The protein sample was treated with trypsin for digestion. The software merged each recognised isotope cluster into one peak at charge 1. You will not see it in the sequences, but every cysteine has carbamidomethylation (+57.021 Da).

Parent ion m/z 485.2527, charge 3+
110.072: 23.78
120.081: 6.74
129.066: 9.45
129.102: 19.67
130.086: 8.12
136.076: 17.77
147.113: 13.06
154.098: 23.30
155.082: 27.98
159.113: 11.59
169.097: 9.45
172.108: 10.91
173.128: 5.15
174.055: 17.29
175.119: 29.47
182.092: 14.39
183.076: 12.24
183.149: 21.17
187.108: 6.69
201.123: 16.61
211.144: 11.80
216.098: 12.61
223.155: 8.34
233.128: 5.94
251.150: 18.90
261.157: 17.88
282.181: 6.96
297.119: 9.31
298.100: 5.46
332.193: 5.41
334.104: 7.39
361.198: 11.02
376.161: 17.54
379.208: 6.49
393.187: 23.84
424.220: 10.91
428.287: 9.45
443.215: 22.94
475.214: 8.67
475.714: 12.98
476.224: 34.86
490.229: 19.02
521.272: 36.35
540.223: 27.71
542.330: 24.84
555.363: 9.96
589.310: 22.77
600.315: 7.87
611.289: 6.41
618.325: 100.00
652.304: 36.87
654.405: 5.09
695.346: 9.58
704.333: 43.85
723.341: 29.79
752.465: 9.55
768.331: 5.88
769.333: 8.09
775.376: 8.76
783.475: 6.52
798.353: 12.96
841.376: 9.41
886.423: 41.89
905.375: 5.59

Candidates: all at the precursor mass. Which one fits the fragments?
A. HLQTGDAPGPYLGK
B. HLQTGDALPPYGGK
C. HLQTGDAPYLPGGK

The answer is HLQTGDALPPYGGK, option B.

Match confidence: 99%
Fragment matches:
m/z 110.072: imm. H
m/z 129.102: y1-H2O
m/z 130.086: y1-NH3
m/z 136.076: imm. Y
m/z 147.113: y1
m/z 187.108: y2-NH3
m/z 223.155: a2
m/z 251.150: b2
m/z 261.157: y3
m/z 282.181: int ALP
m/z 361.198: b3-H2O
m/z 379.208: b3
m/z 424.220: y4
m/z 521.272: y5
m/z 618.325: y6
m/z 652.304: b6
m/z 695.346: a7
m/z 723.341: b7